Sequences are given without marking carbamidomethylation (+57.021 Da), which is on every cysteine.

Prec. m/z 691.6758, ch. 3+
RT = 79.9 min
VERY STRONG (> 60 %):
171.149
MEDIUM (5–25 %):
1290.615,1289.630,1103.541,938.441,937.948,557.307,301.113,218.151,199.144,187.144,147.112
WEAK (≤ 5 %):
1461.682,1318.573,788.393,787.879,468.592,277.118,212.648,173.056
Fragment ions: 147.112 y1 +K, 218.151 y2 +A, 557.307 y5 +PNQ, 1103.541 y9, 1289.630 y10 +W, 1461.682 y12 +GD, 787.879 y13^2 +L, 937.948 y16^2 +GDQ, 199.144 b2 +VV, 171.149 a2, 173.056 internal-GD, 277.118 internal-FE, 301.113 internal-GDQ, 938.441 y16^2 M+1
Rank 1: VVGDQLGDWFERNPNQAK
Confidence: 90%
Lower-ranked matches: none in contention
Mods: none; Chemical formula: C91H137N27O29; Calculated monoisotopic mass: 2072.0076 Da; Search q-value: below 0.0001; Observed mass: 2072.006 Da; Order taken from the database: G3-Q5, G7-D8, F10-N13, P14-Q16

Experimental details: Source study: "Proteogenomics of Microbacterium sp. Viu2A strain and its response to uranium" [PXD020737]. Taxonomy: Microbacterium sp. The sample: strain: Viu2A. Proteolytic enzyme: trypsin. The peptides were measured on Q Exactive HF.